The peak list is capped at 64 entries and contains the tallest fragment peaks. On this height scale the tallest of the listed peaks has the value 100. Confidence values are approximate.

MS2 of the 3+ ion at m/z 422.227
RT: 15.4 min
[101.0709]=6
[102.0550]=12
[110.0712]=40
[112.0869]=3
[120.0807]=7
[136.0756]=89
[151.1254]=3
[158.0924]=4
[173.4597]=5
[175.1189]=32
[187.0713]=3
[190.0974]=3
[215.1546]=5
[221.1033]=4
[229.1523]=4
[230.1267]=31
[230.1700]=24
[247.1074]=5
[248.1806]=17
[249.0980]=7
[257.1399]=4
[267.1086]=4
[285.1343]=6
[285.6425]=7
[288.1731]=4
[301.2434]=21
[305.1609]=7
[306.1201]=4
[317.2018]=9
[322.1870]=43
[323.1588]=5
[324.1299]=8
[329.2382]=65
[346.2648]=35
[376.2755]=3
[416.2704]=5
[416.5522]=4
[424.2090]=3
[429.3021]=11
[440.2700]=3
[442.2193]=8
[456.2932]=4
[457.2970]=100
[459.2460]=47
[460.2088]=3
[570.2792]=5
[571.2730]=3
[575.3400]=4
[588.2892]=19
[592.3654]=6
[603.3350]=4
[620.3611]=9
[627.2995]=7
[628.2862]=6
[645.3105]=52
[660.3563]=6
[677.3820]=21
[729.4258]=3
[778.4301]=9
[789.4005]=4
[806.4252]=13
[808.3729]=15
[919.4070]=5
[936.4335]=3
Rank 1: [TMT6plex]-VQYGEHFR (very high)
Formula: C55[13C]4H86N15[15N]O15; Calculated monoisotopic mass: 1263.6563 Da; Intensity explained: 87%; Bonds covered: 7 of 7; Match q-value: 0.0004; Protein: Protein FAM209A (FAM209A, Q5JX71)
Peaks accounted for: 101.0709 is imm. Q; 102.0550 is imm. E; 110.0712 is imm. H; 112.0869 is imm. R-NH3; 120.0807 is imm. F; 136.0756 is imm. Y; 158.0924 is y1-NH3; 175.1189 is y1; 187.0713 is internal GE; 230.1267 is y3^2; 230.1700 is whole tag; 249.0980 is internal EH-H2O; 257.1399 is internal HF-CO; 267.1086 is internal EH; 285.1343 is internal HF; 285.6425 is y4-H2O^2; 301.2434 is a1; 305.1609 is y2-NH3; 306.1201 is internal GEH-H2O; 322.1870 is y2; 323.1588 is y5^2; 324.1299 is internal GEH; 329.2382 is b1; 416.5522 is parent-NH3^3; 429.3021 is a2; 440.2700 is b2-NH3; 442.2193 is y3-NH3; 457.2970 is b2; 459.2460 is y3; 460.2088 is y7-NH3^2; 570.2792 is y4-H2O; 588.2892 is y4; 592.3654 is a3; 603.3350 is b3-NH3; 620.3611 is b3; 627.2995 is y5-H2O; 628.2862 is y5-NH3; 645.3105 is y5; 660.3563 is b4-NH3; 677.3820 is b4; 778.4301 is a5; 789.4005 is b5-NH3; 806.4252 is b5; 808.3729 is y6; 919.4070 is y7-NH3; 936.4335 is y7

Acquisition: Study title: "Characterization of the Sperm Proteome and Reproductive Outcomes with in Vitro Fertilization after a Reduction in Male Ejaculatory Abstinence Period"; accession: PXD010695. The sample was sourced from Homo sapiens. Sample details: material: sperm from semen; clinical group: normal. Digestion enzyme: trypsin. Run on Orbitrap Fusion, fragmented with HCD.